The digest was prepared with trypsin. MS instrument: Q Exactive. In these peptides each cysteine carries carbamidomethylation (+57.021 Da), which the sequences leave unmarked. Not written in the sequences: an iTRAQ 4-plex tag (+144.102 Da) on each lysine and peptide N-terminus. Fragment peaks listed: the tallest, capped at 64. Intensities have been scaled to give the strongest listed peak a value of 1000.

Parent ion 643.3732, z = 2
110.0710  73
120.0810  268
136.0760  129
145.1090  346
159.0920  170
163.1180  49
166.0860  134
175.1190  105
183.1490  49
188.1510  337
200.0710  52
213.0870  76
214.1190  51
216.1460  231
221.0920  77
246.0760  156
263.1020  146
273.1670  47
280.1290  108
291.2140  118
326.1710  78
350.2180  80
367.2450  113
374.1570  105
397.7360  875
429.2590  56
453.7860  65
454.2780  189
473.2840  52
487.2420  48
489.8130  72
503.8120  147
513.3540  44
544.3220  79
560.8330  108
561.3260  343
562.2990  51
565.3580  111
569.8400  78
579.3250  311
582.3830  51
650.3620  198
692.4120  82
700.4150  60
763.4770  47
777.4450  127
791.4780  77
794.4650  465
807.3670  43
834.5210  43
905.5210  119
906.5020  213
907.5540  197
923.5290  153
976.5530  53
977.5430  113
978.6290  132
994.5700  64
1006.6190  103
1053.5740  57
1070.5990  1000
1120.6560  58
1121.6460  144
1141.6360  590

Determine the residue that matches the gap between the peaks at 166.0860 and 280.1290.
The difference is 114.0430, which corresponds to asparagine (N), residue mass 114.0429.

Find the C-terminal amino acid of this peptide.
That is phenylalanine (F).

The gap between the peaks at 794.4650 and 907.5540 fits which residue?
A gap of 113.0890 fits leucine or isoleucine (L/I), residue mass 113.0841.

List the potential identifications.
{"APIRPDIVNF": "high"}

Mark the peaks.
{"Imm-F": 120.0810, "tag ion": 145.1090, "y1": 166.0860, "a1": 188.1510, "int. PD": 213.0870, "int. VN": 214.1190, "b1": 216.1460, "y2-NH3": 263.1020, "y2": 280.1290, "int. PDI": 326.1710, "int. PIR": 367.2450, "b6(2+)": 397.7360, "b7(2+)": 454.2780, "b8(2+)": 503.8120, "b9(2+)": 560.8330, "b4-NH3": 565.3580, "int. PIRPD": 579.3250, "b4": 582.3830, "int. PIRPDI": 692.4120, "b6-NH3": 777.4450, "b6": 794.4650, "b7": 907.5540, "b8": 1006.6190, "y9-NH3": 1053.5740, "y9": 1070.5990, "b9": 1120.6560}

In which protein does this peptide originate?
Large ribosomal subunit protein uL4 (Rpl4, Q9D8E6), residues 30 to 39.

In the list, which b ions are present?
b1, b4, b6, b7, b8 and b9.

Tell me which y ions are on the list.
y1, y2 and y9.

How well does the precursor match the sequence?
A theoretical m/z of 643.3729 puts the error at +0.5 ppm.